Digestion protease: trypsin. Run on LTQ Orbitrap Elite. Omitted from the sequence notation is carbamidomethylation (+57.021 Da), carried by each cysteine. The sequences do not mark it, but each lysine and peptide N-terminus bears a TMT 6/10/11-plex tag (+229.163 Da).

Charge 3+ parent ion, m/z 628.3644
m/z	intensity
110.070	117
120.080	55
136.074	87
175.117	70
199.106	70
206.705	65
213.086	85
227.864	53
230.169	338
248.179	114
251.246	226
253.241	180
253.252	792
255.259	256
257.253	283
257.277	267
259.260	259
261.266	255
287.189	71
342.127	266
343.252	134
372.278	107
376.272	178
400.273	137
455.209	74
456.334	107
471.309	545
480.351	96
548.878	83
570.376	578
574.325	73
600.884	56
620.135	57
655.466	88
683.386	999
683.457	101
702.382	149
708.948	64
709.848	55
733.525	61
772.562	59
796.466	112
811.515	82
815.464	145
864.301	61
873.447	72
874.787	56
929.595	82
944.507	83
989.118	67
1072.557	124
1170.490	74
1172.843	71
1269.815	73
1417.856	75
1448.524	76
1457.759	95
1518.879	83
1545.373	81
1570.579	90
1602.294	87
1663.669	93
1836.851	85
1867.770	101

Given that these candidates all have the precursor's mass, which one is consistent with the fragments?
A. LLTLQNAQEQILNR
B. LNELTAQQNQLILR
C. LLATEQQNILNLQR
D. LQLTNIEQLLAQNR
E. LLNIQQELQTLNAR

LLNIQQELQTLNAR, choice E.

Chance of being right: 0.99
Annotated peaks: 175.117 (y(1) +R), 574.325 (y(5)), 702.382 (y(6) +Q), 815.464 (y(7) +L), 944.507 (y(8) +E), 1072.557 (y(9) +Q), 343.252 (b(1) +L), 456.334 (b(2) +L), 570.376 (b(3) +N), 683.457 (b(4) +I), 811.515 (b(5) +Q), 655.466 (a(4)), 230.169 (whole tag)